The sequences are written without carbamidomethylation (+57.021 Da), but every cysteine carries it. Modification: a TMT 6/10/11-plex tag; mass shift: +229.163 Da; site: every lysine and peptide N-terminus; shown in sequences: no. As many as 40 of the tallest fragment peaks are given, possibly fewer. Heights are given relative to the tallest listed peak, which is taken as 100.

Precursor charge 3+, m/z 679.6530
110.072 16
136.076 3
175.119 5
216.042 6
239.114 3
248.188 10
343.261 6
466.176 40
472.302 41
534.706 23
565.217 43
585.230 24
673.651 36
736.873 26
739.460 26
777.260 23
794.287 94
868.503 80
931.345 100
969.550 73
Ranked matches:
1. LEPLGETHHNDFY[Phospho]R 0.99
Modifications: phosphorylation on Y13; Precursor mass error: +0.8 ppm; Explained intensity: 98%; Bond coverage: 8 of 13; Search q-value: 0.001; Source protein: ADP-ribosylation factor-like protein 13B (ARL13B, Q3SXY8); Protein positions: 394-407; Measured neutral mass: 2035.937 Da; Stretches of unproven order: L1-E2, P3-G5, N10-D11, F12-Y13
Ion assignments: 175.119 = y1+, 565.217 = y3+, 794.287 = y5+, 931.345 = y6+, 466.176 = y6++, 534.706 = y7++, 585.230 = y8++, 472.302 = b2+, 739.460 = b5+, 868.503 = b6+, 969.550 = b7+, 736.873 = b11++, 777.260 = y5-NH3+, 673.651 = parent-H2O+++, 239.114 = internal TH, 110.072 = immonium H, 136.076 = immonium Y, 216.042 = immonium Y(ph)

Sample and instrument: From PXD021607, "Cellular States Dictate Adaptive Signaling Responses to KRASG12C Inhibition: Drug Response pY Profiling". The material is from Homo sapiens. Digest: trypsin. Instrument of acquisition: Q Exactive.